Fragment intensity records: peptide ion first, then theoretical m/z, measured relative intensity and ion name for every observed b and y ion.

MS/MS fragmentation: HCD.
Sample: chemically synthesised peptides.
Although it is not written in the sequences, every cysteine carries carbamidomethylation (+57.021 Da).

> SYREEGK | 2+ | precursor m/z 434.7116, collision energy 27
147.113=12 y1
204.134=3 y2
251.103=23 b2
618.321=100 y5

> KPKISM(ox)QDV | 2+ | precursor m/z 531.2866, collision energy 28
118.086=5 y1
226.155=15 b2
233.113=15 y2
351.204=3 b6^2
354.250=4 b3
361.172=5 y3
415.234=10 b7^2
467.239=4 y8^2
467.334=10 b4
472.747=100 b8^2
508.207=2 y4
554.366=4 b5
595.239=6 y5
701.401=7 b6
708.323=3 y6
829.460=13 b7
836.418=9 y7
933.471=27 y8
944.487=7 b8

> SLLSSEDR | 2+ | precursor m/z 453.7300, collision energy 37
175.119=58 y1
201.123=55 b2
290.146=21 y2
314.207=2 b3
419.188=4 y3
506.221=28 y4
593.253=100 y5
706.337=86 y6
819.421=1 y7

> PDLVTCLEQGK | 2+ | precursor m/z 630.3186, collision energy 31
147.113=21 y1
204.134=10 y2
213.087=66 b2
326.171=80 b3
332.193=13 y3
425.239=24 b4
461.235=10 y4
526.287=5 b5
734.350=26 y6
835.398=100 y7
934.466=37 y8
1047.550=29 y9
1162.577=20 y10

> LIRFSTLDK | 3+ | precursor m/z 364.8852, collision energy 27
147.113=25 y1
188.116=1 y3^2
192.142=2 b3^2
227.175=2 b2
262.140=27 y2
375.224=10 y3
383.277=4 b3
433.740=36 y7^2
476.271=8 y4
490.282=100 y8^2
530.345=2 b4
563.304=3 y5
617.377=4 b5
710.372=3 y6
718.425=14 b6

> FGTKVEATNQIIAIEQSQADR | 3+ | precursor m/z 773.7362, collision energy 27
175.119=12 y1
205.097=4 b2
290.146=10 y2
361.183=14 y3
434.240=3 b4
473.733=10 y8^2
474.743=17 b9^2
489.242=16 y4
509.252=6 y9^2
533.308=7 b5
538.772=100 b10^2
565.794=11 y10^2
576.274=41 y5
595.314=52 b11^2
651.856=16 b12^2
662.351=10 b6
704.332=46 y6
733.388=15 b7
743.917=3 b14^2
833.375=84 y7
946.459=65 y8
948.479=19 b9
1017.496=92 y9
1076.537=43 b10
1130.580=72 y10
1189.621=21 b11
1243.664=8 y11
1302.705=6 b12
1373.742=6 b13

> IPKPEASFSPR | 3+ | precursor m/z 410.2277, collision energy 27
136.589=1 y2^2
175.119=2 y1
180.106=1 y3^2
211.144=1 b2
253.640=2 y4^2
272.172=7 y2
297.156=1 y5^2
318.689=1 b6^2
332.674=1 y6^2
339.239=1 b3
359.204=16 y3
362.205=1 b7^2
445.722=44 y8^2
506.272=14 y4
509.769=18 y9^2
558.296=41 y10^2
565.334=1 b5
593.304=12 y5
636.372=2 b6
664.341=12 y6
723.404=2 b7
793.384=5 y7
870.472=1 b8
890.437=100 y8
1018.532=1 y9